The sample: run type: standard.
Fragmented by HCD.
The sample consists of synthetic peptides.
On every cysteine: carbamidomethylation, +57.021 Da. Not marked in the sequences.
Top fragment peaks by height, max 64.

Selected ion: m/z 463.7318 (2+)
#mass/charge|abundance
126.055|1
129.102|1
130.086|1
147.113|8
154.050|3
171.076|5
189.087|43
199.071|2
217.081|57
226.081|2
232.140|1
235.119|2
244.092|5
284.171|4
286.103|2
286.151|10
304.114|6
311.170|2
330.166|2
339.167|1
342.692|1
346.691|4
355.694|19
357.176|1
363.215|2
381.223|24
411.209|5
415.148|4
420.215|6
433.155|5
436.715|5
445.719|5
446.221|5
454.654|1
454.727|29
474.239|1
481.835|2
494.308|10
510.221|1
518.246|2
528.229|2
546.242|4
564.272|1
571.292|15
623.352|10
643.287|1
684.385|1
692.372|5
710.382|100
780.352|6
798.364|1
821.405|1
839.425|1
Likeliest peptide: SESELPHK
P(correct): 0.99
PTMs: none
Precursor mass error: -1.6 ppm
Order not shown by the fragments: none
Ions assigned: 129.102 (y1-18); 130.086 (y1-17); 147.113 (y1); 189.087 (a2); 199.071 (b2-18); 217.081 (b2); 235.119 (internal PH); 284.171 (y2); 286.103 (b3-18); 304.114 (b3); 330.166 (internal SEL); 346.691 (y6-18^2); 355.694 (y6^2); 363.215 (y3-18); 381.223 (y3); 411.209 (y7-18^2); 415.148 (b4-18); 420.215 (y7^2); 433.155 (b4); 454.727 (parent-18^2); 494.308 (y4); 518.246 (a5); 528.229 (b5-18); 546.242 (b5); 623.352 (y5); 643.287 (b6); 692.372 (y6-18); 710.382 (y6); 780.352 (b7); 839.425 (y7)